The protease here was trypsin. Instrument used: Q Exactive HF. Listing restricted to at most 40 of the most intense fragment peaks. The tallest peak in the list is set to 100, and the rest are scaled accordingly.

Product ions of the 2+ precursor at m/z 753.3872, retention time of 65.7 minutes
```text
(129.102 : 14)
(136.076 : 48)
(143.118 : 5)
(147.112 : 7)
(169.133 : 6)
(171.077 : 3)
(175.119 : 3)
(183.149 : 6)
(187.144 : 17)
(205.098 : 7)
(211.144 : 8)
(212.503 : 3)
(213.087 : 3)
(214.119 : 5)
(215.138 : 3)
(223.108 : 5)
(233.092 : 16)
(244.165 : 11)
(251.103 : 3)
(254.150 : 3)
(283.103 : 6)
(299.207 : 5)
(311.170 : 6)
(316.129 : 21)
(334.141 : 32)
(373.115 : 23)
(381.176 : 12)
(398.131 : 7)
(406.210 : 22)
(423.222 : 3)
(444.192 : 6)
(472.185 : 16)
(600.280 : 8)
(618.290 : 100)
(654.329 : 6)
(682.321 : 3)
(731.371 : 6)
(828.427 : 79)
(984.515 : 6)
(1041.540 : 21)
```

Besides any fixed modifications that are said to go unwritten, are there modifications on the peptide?
Yes, this peptide has carbamidomethylation on C12.

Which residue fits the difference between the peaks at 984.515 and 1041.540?
Peak-to-peak difference 57.025; matches glycine (G), residue mass 57.021.

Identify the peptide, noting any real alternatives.
YSTIGGVPLPDC(cam)VK
Confidence: almost certain, 99%
Could also be: none close

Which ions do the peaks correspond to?
- 129.102: y1-H2O
- 136.076: imm Y
- 147.112: y1
- 183.149: int PL-CO
- 187.144: int TI-CO
- 211.144: int PL
- 213.087: int PD
- 214.119: int GGV
- 215.138: int TI
- 223.108: a2
- 233.092: b2-H2O
- 251.103: b2
- 254.150: int GVP
- 311.170: int GGVP
- 334.141: b3-H2O
- 373.115: int PDC(cam)
- 406.210: y3
- 423.222: int PLPD
- 472.185: int PDC(cam)V
- 600.280: y5-H2O
- 618.290: y5
- 682.321: int PLPDC(cam)V
- 731.371: y6
- 828.427: y7
- 984.515: y9
- 1041.540: y10

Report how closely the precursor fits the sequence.
Taking 753.3871 as the calculated m/z, the error equals +0.2 ppm.

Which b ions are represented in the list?
b2.

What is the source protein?
Malate dehydrogenase (mdh, A0A1I7NSB6, Hyphomicrobium facile), residues 188 to 201 (not unique: other genes encoding it, 1).

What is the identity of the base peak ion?
Peak m/z 618.290 -> y5: the last 5 residues (PDCVK), charge 1+.